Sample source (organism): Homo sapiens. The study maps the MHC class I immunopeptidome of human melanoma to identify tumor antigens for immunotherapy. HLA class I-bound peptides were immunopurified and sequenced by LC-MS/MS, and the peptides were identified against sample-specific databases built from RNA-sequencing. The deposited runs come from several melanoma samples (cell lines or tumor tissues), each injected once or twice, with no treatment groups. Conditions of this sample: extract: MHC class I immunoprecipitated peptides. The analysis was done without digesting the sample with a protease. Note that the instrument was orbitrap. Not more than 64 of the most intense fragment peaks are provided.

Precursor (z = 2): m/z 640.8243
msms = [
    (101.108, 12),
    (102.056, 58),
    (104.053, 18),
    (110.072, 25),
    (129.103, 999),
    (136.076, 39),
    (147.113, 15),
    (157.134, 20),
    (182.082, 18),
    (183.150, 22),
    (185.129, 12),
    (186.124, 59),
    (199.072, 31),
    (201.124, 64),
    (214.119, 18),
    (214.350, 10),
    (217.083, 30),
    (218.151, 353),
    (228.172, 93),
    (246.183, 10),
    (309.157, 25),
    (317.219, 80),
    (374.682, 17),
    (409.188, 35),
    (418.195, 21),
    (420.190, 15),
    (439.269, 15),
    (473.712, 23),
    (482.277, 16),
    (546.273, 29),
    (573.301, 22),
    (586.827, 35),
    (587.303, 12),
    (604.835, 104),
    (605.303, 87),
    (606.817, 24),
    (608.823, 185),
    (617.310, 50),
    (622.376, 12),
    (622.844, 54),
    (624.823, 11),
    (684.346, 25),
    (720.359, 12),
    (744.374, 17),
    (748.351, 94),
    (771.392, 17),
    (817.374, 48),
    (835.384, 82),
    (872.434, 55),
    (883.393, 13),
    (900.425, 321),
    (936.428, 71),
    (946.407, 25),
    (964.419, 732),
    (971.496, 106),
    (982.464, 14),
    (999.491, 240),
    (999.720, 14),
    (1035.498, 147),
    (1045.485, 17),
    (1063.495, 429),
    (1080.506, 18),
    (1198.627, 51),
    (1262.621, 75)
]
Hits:
- RLM(+15.99)EAMSEVKA 0.99
Precursor mass error: +5.9 ppm | Intensity explained: 59% | Source protein: Vacuolar protein sorting-associated protein 33B (VPS33B, Q9H267) | Protein positions: 607-617 | Protein's organism: Homo sapiens | Neutral mass: 1279.634 Da
Peak identities:
218.151  y2
317.219  y3
546.273  b4
617.310  b5
309.157  b5++
748.351  b6
374.682  b6++
835.384  b7
418.195  b7++
964.419  b8
1063.495  b9
201.124  y2-NH3
482.277  b4-CH4SO
817.374  b7-H2O
409.188  b7-H2O++
900.425  b8-CH4SO
946.407  b8-H2O
473.712  b8-H2O++
999.491  b9-CH4SO
1045.485  b9-H2O
720.359  a6
936.428  a8
1035.498  a9
608.823  precursor-CH4SO++
101.108  K immonium
102.056  E immonium
104.053  M immonium